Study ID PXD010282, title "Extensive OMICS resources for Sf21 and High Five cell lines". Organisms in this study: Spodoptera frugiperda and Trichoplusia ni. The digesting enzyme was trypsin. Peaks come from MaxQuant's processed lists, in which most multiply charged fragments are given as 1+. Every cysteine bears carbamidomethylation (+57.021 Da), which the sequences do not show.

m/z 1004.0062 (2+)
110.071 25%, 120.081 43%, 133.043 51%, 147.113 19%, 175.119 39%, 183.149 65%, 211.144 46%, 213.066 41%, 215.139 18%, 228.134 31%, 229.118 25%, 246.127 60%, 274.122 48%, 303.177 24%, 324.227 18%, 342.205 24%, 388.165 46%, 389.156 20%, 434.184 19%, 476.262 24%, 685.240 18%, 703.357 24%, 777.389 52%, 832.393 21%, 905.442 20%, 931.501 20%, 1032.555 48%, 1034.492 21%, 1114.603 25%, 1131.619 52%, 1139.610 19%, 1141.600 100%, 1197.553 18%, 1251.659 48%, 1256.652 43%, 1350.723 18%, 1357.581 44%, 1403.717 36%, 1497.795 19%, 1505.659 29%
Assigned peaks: 147.113: y1, 931.501: y8, 1032.555: y9, 1131.619: y10, 229.118: b2, 342.205: b3, 1114.603: y10-NH3, 133.043: C(cam) immonium
Suggested sequence: LDLCCTIVTACNNLIVK
Confidence in the match: strong
Calculated mass: 2005.9999 Da
Backbone bonds with an ion: 6 of 16
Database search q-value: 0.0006
Observed mass: 2005.998 Da
Order taken from the database: L1-D2, C4-I7, A10-V16